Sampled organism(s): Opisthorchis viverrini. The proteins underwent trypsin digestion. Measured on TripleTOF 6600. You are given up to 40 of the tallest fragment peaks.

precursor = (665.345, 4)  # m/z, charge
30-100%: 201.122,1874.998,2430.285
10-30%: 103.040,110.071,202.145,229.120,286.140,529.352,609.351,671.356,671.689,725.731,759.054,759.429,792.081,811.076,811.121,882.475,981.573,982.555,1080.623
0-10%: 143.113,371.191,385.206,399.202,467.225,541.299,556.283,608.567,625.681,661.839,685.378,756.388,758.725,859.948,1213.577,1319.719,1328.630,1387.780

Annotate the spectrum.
[(529.352, "y5"), (882.475, "y8 +TDH"), (981.573, "y9 +V"), (1080.623, "y10 +V"), (609.351, "y11 2+ +H"), (1387.780, "y13 +GI"), (859.948, "y16 2+ +DES"), (1874.998, "y18 +GV"), (625.681, "y18 3+"), (671.356, "y19 3+ +H"), (725.731, "y20 3+ +Y"), (758.725, "y21 3+ +V"), (2430.285, "y23 +GV"), (229.120, "b2 +DL"), (286.140, "b3 +G"), (385.206, "b4 +V"), (1328.630, "b13"), (685.378, "y13-H2O 2+"), (201.122, "a2"), (110.071, "H immonium"), (671.689, "y19 3+ isotope"), (759.054, "y21 3+ isotope")]

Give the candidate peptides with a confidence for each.
DLGVVYHGVDESGIHVVTDHGLALR
Reliability: 0.99
Next best: none

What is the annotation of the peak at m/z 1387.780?
The peak at m/z 1387.780 is the ion y13, which here means the last 13 residues (GIHVVTDHGLALR), charge 1+.

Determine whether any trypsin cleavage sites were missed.
Missed cleavages: none.

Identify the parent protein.
Phospholipid-transporting ATPase (T265_08584, A0A074ZJJ6), residues 594 to 618.

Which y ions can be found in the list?
y5, y8, y9, y10, y11, y13, y16, y18, y19, y20, y21 and y23.